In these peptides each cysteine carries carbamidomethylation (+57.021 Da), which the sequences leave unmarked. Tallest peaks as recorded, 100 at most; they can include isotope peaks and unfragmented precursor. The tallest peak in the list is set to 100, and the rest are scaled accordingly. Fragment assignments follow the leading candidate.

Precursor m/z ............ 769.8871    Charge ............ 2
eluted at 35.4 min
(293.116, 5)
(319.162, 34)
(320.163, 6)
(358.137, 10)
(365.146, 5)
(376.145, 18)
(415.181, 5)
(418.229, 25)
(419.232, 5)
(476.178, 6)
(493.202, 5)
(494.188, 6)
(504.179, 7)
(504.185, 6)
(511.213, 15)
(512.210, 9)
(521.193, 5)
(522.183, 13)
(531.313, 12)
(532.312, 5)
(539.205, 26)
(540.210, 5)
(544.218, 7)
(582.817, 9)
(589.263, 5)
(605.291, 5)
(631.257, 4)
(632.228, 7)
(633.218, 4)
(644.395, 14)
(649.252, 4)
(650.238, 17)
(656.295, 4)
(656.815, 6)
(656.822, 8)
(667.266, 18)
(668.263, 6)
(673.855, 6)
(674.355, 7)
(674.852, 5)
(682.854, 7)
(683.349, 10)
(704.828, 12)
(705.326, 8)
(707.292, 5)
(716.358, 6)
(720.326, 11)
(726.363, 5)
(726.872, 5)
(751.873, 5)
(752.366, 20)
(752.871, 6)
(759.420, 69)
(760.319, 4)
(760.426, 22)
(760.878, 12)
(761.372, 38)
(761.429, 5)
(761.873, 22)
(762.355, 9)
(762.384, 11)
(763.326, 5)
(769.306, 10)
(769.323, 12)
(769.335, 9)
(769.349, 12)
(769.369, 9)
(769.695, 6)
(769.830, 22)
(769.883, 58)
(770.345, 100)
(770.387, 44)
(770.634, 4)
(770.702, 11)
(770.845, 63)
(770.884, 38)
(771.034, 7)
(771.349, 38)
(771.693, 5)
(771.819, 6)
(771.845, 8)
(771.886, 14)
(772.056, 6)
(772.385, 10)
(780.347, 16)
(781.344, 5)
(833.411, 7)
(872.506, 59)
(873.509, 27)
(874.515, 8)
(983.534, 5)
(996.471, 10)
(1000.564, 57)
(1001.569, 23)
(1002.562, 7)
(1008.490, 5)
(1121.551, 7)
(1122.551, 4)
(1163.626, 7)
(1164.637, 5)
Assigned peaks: y3 +GDK 319.162, y4 +V 418.229, y5 +L 531.313, y6 +L 644.395, y7 +D 759.420, y8 +I 872.506, y9 +Q 1000.564, y10 +Y 1163.626, y12++ +SN 682.854, y13++ +S 726.363, b4 376.145, b5 +Y 539.205, b6 +Q 667.266, b7 +I 780.347, b10 +DLL 1121.551, y9-NH3 983.534, y12-H2O++ 673.855, b4-H2O 358.137, b5-H2O 521.193, b5-NH3 522.183, b6-H2O 649.252, b6-NH3 650.238, b7-NH3 763.326, a5 511.213, prec-H2O++ 760.878, prec-NH3++ 761.372, prec++ 769.883, int. SNY 365.146, int. SNYQ 493.202, y3 isotope 320.163, y4 isotope 419.232, y5 isotope 532.312, b5 isotope 540.210, b6 isotope 668.263, y12-H2O++ isotope 674.355, y12-H2O++ 2nd isotope 674.852, y7 isotope 760.426, y7 2nd isotope 761.429, prec-NH3++ isotope 761.873, prec++ isotope 770.387, y8 isotope 873.509, y8 2nd isotope 874.515, y9 isotope 1001.569, b10 isotope 1122.551, y10 isotope 1164.637
Likeliest peptide: SSSNYQIDLLVGDK
Match probability: 0.99
Matched intensity: 55% | Backbone bonds with an ion: 10 of 13 | Precursor neutral mass: 1537.760 Da | Residues whose order the peaks leave open: S3-N4, G12-K14

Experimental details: Species sampled: Flavobacterium sp. F52. Conditions of this sample: strain: DSM2064 (UW101); material: whole cells; medium: minimal A medium with glucose. Cleaved with trypsin. Note that the instrument was Orbitrap Fusion.